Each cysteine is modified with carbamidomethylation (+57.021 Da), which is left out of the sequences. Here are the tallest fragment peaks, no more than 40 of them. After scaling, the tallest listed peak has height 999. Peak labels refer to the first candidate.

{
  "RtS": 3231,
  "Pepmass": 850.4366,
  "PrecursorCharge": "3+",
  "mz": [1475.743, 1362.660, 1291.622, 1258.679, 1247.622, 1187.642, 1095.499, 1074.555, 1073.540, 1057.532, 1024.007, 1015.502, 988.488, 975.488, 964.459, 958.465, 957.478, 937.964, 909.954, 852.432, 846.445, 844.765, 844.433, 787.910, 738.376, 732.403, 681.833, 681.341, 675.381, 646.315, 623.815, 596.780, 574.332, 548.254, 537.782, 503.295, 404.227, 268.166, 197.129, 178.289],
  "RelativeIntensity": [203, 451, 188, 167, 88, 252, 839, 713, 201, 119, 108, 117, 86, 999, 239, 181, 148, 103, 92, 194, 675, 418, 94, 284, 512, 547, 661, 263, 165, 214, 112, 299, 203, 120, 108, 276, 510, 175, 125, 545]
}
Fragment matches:
- 404.23: y3
- 503.30: y4
- 574.33: y5
- 675.38: y6
- 732.40: y7
- 846.45: y8
- 975.49: y9
- 1074.56: y10
- 537.78: y10++
- 1187.64: y11
- 1258.68: y12
- 681.34: b6
- 964.46: b9
- 1095.50: b10
- 548.25: b10++
- 596.78: b11++
- 1291.62: b12
- 646.32: b12++
- 1362.66: b13
- 681.83: b13++
- 1475.74: b14
- 738.38: b14++
- 787.91: b15++
- 852.43: b16++
- 937.96: b18++
- 988.49: b19++
- 1024.01: b20++
- 1073.54: b21++
- 957.48: y9-H2O
- 958.47: y9-NH3
- 1057.53: y10-NH3
- 1015.50: b20-NH3++
- 844.43: precursor-H2O+++
- 844.77: precursor-NH3+++
- 197.13: internal PV
- 268.17: internal PVA
Plausible peptides: {"LIEHGMPGEMPVAIVENGTAVTQR": "99%"}
Elemental formula: C109H181N31O35S2
Error: +4.0 ppm
Intensity explained: 93%
Bonds covered: 14 of 23
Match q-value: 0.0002
Measured neutral mass: 2548.288 Da

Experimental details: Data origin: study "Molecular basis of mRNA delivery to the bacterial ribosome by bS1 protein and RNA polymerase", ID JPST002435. The sample under study is from Escherichia coli. The proteins were cleaved with trypsin. These are HCD spectra acquired on Orbitrap Fusion Lumos.